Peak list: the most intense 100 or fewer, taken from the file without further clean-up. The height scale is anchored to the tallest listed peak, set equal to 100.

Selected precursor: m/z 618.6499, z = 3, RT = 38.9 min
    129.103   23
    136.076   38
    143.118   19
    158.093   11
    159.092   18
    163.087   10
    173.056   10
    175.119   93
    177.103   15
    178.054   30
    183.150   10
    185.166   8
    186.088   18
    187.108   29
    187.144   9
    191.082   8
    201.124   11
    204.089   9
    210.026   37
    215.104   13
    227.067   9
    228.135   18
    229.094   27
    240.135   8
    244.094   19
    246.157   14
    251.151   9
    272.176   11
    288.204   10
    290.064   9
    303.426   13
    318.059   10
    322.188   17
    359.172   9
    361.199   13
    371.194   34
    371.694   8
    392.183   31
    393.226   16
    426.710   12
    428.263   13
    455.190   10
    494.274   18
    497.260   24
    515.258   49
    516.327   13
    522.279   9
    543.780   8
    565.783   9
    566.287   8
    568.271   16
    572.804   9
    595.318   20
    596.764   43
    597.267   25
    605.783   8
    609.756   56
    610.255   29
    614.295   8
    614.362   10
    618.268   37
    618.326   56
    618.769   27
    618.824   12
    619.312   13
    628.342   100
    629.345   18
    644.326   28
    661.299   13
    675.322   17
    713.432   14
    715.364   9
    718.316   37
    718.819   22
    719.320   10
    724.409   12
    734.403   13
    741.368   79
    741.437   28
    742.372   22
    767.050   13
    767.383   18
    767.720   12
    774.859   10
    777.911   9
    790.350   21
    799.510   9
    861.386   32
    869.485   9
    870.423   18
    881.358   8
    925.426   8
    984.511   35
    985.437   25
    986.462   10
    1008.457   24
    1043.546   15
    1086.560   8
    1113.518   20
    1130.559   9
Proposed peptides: {"(carb)-LRSDLIQDEPFNHAR": "80%"}
Neutral mass: 1852.928 Da
What each peak is: 129.103 a1, 158.093 y1-NH3, 175.119 y1, 246.157 y2, 359.172 int PFN, 371.194 y6 2+, 371.694 y6 2+ isotope, 426.710 y7-H2O 2+, 497.260 y4, 515.258 b4, 628.342 b5, 629.345 b5 isotope, 644.326 y5, 869.485 b7, 870.423 y7, 984.511 b8, 1113.518 y9

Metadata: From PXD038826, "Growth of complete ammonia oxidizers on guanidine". Organism(s): Candidatus Nitrospira inopinata. Proteomics of the comammox bacterium Nitrospira inopinata grown on guanidine or ammonium as sole substrate. The design compares protein expression between the two substrate treatments, with replicate cultures. The sample was digested using trypsin. Instrument: Q Exactive HF (fragmentation by HCD).